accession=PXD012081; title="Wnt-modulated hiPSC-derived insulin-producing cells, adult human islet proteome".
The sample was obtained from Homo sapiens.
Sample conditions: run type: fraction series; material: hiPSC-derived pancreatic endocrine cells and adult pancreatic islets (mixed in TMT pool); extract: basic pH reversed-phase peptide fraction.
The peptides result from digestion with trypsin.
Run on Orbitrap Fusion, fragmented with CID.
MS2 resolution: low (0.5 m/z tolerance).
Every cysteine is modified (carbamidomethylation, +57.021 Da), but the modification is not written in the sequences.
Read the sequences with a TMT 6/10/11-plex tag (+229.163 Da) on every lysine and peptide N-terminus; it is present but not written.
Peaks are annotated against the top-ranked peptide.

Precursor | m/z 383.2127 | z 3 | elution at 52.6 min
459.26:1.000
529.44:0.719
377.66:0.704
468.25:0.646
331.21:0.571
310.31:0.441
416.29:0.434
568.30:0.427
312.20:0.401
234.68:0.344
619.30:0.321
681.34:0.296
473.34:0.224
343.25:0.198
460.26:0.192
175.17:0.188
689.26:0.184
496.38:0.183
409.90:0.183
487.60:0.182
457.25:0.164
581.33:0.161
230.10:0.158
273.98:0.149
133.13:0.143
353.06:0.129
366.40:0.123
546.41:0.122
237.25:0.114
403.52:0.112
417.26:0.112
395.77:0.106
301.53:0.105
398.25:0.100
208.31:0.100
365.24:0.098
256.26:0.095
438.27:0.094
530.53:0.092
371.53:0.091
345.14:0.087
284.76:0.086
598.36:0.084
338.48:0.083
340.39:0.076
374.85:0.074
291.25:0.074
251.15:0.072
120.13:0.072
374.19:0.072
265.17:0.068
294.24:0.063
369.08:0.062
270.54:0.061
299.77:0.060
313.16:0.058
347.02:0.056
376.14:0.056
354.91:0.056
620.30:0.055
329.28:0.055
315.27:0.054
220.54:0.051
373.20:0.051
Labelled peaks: 120.13 = Imm-F; 175.17 = y1; 230.10 = y3++; 294.24 = y2-H2O; 310.31 = y4++; 312.20 = y2; 329.28 = b1; 345.14 = b4++; 398.25 = b2-H2O; 416.29 = b2; 417.26 = b2 iso1; 459.26 = y3; 460.26 = y3 iso1; 487.60 = b6++; 529.44 = b3; 530.53 = b3 iso1; 619.30 = y4; 620.30 = y4 iso1
Match: VSLCFHR
Reliability: secure, 99%
Modifications: only the fixed ones | Precursor mass error: -0.7 ppm | Explained intensity: 40% | Backbone bonds with an ion: 6 of 6 | Protein match: Receptor-interacting serine/threonine-protein kinase 1 (RIPK1, Q13546) | Precursor neutral mass: 1146.616 Da | Order taken from the database: none